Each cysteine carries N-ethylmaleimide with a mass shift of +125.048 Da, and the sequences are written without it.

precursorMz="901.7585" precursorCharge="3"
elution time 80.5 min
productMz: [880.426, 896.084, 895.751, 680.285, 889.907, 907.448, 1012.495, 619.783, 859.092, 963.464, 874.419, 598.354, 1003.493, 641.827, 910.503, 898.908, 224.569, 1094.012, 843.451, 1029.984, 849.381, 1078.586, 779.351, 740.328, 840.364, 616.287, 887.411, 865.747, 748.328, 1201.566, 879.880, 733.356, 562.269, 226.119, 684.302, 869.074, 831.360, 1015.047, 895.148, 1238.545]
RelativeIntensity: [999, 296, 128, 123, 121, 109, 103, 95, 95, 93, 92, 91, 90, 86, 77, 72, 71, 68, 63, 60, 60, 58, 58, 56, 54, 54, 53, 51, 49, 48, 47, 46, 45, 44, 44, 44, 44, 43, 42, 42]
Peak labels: 562.269 b9(2+), 616.287 y5-CH4SO, 619.783 b10(2+), 680.285 y5, 684.302 b11(2+), 733.356 y12(2+), 740.328 b6, 748.328 b12(2+), 779.351 y6, 840.364 b14-H2O(2+), 843.451 y7-CH4SO, 849.381 b14(2+), 880.426 p-CH4SO(3+), 887.411 b7, 889.907 b15-H2O(2+), 895.751 p-H2O(3+), 896.084 p-NH3(3+), 898.908 b15(2+), 907.448 y7, 1003.493 b17-H2O(2+), 1012.495 b17(2+), 1238.545 b10
Hits:
* HTTERDFHVDEQTTVKVPM(+15.99)M(+15.99)NR 90%
Mods: oxidation on M19 and oxidation on M20
Molecular formula: C112H179N35O39S2
Monoisotopic mass: 2702.2541 Da
Intensity explained: 71%
Bond coverage: 10 of 21
Source protein: Alpha-1-antiproteinase (SERPINA1, P34955)
Taxon: Bos taurus
Observed mass: 2702.254 Da
Order taken from the database: H1-D6, H8-V9, P18-R22

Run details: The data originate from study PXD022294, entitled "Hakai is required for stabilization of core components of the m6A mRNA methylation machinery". Species: Drosophila melanogaster. Sample details: strain: S2R+; material: cells; genotype: control knockdown (lacZ dsRNA). Digested with trypsin. Instrument: Q Exactive Plus; fragmentation: HCD.